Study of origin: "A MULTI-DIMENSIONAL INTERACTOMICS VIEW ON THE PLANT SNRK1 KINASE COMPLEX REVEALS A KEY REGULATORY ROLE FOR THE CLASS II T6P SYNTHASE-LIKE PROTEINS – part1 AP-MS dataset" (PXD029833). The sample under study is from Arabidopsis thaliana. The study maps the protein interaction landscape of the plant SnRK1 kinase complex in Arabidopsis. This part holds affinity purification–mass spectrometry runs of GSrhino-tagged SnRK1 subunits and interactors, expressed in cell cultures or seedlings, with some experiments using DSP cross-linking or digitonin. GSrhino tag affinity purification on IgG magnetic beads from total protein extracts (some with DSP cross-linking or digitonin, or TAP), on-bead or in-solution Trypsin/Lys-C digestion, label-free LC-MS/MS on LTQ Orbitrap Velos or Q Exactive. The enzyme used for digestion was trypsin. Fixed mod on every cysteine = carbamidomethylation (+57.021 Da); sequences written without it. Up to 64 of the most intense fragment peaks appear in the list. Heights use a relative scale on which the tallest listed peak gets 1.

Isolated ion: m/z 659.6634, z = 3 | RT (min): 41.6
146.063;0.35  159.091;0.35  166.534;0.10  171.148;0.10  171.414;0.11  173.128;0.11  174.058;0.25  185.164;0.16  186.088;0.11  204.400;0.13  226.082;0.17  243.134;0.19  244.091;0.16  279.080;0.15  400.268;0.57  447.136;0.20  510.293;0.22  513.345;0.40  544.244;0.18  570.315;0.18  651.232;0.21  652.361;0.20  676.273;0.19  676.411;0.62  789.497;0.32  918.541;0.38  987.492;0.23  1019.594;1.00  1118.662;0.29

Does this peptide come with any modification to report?
Yes, specifically acetylation on the N-terminus.

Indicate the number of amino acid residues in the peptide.
16 amino acid residues.

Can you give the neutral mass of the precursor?
Take the m/z, subtract 1.00728, multiply what remains by 3, and you get 1975.968 Da.

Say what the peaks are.
* 146.063 = a1
* 174.058 = b1
* 186.088 = GQ internal
* 226.082 = NE-H2O internal
* 243.134 = EL internal
* 244.091 = NE internal
* 400.268 = y3
* 510.293 = y8++
* 513.345 = y4
* 652.361 = y11++
* 676.411 = y5
* 789.497 = y6
* 918.541 = y7
* 1019.594 = y8
* 1118.662 = y9

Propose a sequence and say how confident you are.
(+42.01)-MQNEEGQVTELYIPRK (confident, 99%)